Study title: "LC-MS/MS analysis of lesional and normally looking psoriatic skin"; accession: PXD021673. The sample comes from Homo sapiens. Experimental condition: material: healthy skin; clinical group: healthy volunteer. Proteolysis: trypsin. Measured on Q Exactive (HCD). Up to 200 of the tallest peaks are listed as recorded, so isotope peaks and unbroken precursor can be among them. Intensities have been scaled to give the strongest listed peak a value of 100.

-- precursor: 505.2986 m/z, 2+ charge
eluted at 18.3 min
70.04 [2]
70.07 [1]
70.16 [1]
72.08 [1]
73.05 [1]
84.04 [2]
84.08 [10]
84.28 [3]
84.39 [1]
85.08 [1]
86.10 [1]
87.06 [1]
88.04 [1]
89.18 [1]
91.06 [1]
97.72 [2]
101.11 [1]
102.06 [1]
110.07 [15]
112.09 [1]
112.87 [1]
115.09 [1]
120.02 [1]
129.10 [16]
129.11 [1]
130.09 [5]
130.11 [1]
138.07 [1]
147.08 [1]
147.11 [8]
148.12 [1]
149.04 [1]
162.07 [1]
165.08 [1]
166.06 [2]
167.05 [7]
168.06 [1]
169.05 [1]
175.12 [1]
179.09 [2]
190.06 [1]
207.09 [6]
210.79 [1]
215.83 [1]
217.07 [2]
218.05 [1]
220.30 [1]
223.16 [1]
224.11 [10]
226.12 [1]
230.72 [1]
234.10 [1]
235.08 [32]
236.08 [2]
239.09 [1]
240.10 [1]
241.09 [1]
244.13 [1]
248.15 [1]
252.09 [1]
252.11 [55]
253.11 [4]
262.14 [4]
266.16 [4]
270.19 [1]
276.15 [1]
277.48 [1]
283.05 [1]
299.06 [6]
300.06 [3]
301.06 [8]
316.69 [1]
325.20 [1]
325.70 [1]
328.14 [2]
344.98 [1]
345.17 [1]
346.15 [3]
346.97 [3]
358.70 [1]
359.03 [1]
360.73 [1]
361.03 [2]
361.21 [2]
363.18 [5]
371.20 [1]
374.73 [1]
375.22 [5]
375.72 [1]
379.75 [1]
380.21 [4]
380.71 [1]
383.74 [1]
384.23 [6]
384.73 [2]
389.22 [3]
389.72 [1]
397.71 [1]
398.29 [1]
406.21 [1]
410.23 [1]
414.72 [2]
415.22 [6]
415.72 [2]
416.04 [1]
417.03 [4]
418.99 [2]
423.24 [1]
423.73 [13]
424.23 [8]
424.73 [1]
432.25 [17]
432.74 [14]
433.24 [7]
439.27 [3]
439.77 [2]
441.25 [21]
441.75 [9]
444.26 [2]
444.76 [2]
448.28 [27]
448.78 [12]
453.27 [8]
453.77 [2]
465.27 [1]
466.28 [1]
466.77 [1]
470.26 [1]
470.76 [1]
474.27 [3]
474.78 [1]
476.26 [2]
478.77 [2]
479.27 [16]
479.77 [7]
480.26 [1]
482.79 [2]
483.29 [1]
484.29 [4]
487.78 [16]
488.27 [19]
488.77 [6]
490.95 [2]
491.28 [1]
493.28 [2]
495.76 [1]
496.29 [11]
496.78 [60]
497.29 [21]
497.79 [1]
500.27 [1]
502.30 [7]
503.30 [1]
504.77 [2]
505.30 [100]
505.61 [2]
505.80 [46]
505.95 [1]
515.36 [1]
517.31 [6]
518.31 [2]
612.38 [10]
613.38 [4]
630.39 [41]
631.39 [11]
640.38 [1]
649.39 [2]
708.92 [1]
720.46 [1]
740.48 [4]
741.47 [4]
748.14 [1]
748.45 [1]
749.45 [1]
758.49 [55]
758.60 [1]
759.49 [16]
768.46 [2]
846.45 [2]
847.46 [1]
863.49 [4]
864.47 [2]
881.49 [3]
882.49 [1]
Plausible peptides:
  NHKLRVDK, 0.99
Modifications: none
Chemical formula: C43H76N16O12
Theoretical neutral mass: 1008.5829 Da
Precursor mass error: -0.2 ppm
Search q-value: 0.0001
Source protein: Large ribosomal subunit protein uL4 (RPL4, P36578)
Organism: Homo sapiens
Fragment ions:
- imm. V, 72.08
- imm. K-NH3, 84.08
- imm. K-NH3 isotope, 85.08
- imm. L/I, 86.10
- a1, 87.06
- imm. D, 88.04
- imm. K, 101.11
- imm. H, 110.07
- imm. R-NH3, 112.09
- y1-H2O, 129.10
- y1-NH3, 130.09
- y1-H2O isotope, 130.11
- y1, 147.11
- y1 isotope, 148.12
- a2, 224.11
- b2-H2O, 234.10
- b2-NH3, 235.08
- b2-NH3 isotope, 236.08
- y2-H2O, 244.13
- b2, 252.11
- b2 isotope, 253.11
- y2, 262.14
- internal HK, 266.16
- internal LR, 270.19
- b5-NH3²⁺, 316.69
- b5²⁺, 325.20
- b5²⁺ isotope, 325.70
- y3, 361.21
- b3-NH3, 363.18
- internal RVD, 371.20
- b6²⁺, 374.73
- y6²⁺, 379.75
- b3, 380.21
- internal KLR, 398.29
- b7-H2O²⁺, 423.24
- b7-NH3²⁺, 423.73
- b7-NH3²⁺ isotope, 424.23
- b7²⁺, 432.25
- y7-H2O²⁺, 439.27
- y7-NH3²⁺, 439.77
- y7²⁺, 448.28
- y7²⁺ isotope, 448.78
- b4-NH3, 476.26
- internal LRVD, 484.29
- b4, 493.28
- parent-H2O²⁺, 496.29
- parent-NH3²⁺, 496.78
- parent-NH3²⁺ isotope, 497.29
- parent-NH3²⁺ 2nd isotope, 497.79
- parent²⁺, 505.30
- parent²⁺ isotope, 505.80
- y4, 517.31
- y4 isotope, 518.31
- y5-H2O, 612.38
- y5, 630.39
- y5 isotope, 631.39
- b5, 649.39
- a6, 720.46
- y6-H2O, 740.48
- b6, 748.45
- y6, 758.49
- y6 isotope, 759.49
- b7-NH3, 846.45
- b7, 863.49